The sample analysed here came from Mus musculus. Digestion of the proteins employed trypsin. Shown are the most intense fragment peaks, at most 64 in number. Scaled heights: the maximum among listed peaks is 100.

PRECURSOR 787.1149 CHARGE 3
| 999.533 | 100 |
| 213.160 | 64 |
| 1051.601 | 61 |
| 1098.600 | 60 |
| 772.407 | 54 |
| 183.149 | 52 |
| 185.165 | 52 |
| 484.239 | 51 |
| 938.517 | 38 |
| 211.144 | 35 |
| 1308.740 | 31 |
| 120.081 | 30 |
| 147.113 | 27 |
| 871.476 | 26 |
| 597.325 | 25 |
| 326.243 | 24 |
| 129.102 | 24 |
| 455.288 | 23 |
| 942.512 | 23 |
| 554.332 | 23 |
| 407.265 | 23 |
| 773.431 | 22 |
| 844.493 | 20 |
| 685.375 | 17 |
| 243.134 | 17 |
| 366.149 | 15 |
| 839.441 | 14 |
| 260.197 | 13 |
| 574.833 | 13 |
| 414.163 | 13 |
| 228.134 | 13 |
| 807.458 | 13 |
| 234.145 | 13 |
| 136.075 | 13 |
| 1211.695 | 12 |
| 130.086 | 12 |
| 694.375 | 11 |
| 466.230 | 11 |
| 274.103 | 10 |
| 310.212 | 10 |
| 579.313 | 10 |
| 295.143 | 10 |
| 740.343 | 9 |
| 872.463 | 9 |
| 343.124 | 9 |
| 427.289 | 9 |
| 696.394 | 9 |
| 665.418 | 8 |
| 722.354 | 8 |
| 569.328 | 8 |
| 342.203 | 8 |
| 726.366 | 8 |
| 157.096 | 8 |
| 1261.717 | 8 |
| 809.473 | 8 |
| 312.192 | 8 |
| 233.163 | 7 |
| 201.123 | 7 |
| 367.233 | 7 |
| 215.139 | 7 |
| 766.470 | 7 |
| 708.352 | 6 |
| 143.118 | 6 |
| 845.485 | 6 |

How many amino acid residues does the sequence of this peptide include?
A total of 22 residues.

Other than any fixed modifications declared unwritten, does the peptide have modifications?
No, none to report.

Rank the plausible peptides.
{"VILEPLTGDLPIVGAVSMFFIK": "99%"}

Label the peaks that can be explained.
120.08 imm(F)
129.10 y1-H2O
130.09 y1-NH3
147.11 y1
157.10 internal VG
183.15 internal PL-CO
185.17 a2
211.14 internal PL
213.16 b2
215.14 internal LT
228.13 internal VGA
243.13 internal LE
260.20 y2
274.10 internal TGD
295.14 internal FF
310.21 internal PIV
312.19 internal PLT
326.24 b3
366.15 internal SMF
367.23 internal PIVG
407.27 y3
427.29 a4
455.29 b4
484.24 internal PLTGD
554.33 y4
597.33 internal PLTGDL
665.42 b6
685.38 y5
766.47 b7
772.41 y6
839.44 y16-NH3++
871.48 y7
938.52 b9
942.51 y8
999.53 y9
1051.60 b10
1098.60 y10
1211.70 y11
1308.74 y12

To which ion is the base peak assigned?
mz=999.533; ion=y9; description=the last 9 residues (GAVSMFFIK), charge 1+

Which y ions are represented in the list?
y1, y2, y3, y4, y5, y6, y7, y8, y9, y10, y11 and y12.